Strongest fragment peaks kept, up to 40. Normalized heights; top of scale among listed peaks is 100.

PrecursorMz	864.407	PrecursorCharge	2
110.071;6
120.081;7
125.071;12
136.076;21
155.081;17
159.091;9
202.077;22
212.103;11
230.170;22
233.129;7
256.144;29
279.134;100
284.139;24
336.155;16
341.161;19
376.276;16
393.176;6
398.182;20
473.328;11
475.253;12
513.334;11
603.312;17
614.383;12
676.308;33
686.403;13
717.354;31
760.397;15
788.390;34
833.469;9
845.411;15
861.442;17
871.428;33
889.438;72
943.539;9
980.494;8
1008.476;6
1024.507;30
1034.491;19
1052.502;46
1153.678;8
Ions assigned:
136.076,imm Y
155.081,GP internal
159.091,imm W
212.103,GGP internal
230.170,cleaved tag
256.144,PW-CO internal
279.134,y2
284.139,PW internal
336.155,y3
341.161,PWG internal
393.176,y4
398.182,PWGG internal
475.253,b3
603.312,b4
676.308,y6
717.354,b5
760.397,a6
788.390,b6
861.442,a7
871.428,b7-H2O
889.438,b7
1024.507,a8
1034.491,b8-H2O
1052.502,b8
Best hit: [TMT6plex]-GGMQNATYPWGGPY (confidence 99%)
Mods: a TMT 6/10/11-plex tag on the N-terminus | Formula: C76[13C]4H111N18[15N]O22S | Matched intensity: 79% | Backbone bonds with an ion: 9 of 13 | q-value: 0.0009 | Neutral mass: 1726.799 Da

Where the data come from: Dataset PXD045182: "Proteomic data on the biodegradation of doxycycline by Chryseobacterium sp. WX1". Origin (species): Chryseobacterium sp. P567. Digest: trypsin. For these measurements the instrument was Orbitrap Exploris 480 and fragmentation was done by HCD.